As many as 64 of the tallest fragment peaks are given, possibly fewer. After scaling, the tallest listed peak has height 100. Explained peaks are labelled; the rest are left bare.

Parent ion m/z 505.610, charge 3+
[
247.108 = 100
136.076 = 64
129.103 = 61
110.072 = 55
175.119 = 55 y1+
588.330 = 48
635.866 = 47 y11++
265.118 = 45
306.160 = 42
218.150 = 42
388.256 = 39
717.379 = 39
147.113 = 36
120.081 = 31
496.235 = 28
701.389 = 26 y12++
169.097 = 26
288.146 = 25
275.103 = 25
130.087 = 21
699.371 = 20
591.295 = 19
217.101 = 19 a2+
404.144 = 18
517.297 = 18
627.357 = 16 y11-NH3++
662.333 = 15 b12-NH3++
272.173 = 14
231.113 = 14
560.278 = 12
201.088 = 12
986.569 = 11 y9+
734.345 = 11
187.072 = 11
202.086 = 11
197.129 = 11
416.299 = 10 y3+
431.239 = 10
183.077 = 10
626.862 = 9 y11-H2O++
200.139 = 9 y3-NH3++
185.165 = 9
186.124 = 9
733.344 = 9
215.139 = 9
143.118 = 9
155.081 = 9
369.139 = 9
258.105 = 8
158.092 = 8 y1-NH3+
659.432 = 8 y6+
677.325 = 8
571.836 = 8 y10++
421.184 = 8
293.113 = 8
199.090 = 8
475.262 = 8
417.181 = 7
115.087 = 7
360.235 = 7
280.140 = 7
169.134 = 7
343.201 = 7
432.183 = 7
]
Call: [Acetyl]-AMQRPETAATLKR (80%)
Neutral mass: 1513.808 Da

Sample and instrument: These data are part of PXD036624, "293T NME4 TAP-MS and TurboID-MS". The biological material was derived from Homo sapiens. Experimental condition: strain: HEK293T; material: cells; treatment: bait: NME4. For digestion, trypsin was used. Acquisition details: instrument Q Exactive HF, fragmentation HCD.